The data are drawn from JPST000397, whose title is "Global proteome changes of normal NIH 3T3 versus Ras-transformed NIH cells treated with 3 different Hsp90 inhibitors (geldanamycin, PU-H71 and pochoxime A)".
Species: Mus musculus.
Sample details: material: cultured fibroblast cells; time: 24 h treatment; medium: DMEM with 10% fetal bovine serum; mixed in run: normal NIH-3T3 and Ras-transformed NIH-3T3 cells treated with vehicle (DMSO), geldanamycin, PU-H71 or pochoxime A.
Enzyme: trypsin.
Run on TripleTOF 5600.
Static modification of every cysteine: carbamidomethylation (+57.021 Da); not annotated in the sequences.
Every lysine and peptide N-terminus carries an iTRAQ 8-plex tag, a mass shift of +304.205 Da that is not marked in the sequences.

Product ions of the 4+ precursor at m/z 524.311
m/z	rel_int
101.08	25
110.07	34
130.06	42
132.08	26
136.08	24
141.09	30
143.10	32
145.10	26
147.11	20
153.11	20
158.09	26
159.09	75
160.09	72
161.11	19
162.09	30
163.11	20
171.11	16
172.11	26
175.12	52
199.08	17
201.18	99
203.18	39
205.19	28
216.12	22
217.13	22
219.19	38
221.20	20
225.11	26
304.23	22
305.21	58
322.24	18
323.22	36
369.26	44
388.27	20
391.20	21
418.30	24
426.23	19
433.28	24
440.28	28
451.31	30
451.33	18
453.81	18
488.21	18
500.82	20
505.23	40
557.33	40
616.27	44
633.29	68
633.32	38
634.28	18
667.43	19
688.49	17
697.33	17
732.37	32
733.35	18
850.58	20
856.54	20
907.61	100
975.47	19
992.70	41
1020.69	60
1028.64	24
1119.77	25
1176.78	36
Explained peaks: 175.12 [y1 +R] | 391.20 [y3 +TD] | 505.23 [y4 +N] | 633.29 [y5 +Q] | 732.37 [y6 +V] | 975.47 [y8 +GW] | 369.26 [b1^2 +K] | 850.58 [b2 +L] | 907.61 [b3 +G] | 1020.69 [b4 +L] | 1119.77 [b5 +V] | 1176.78 [b6 +G] | 158.09 [y1-17] | 488.21 [y4-17] | 616.27 [y5-17] | 992.70 [a4] | 159.09 [W immonium] | 305.21 [intact tag]
Peptide call: KLGLVGWVQNTDR
Chance of being right: 0.99
Close rivals: none found
Elemental formula: C80[13C]14H156N26[15N]2O25 | Monoisotopic mass: 2093.2207 Da | Intensity explained: 38% | Bonds covered: 11 of 12 | Species: Mus musculus | Order taken from the database: T11-D12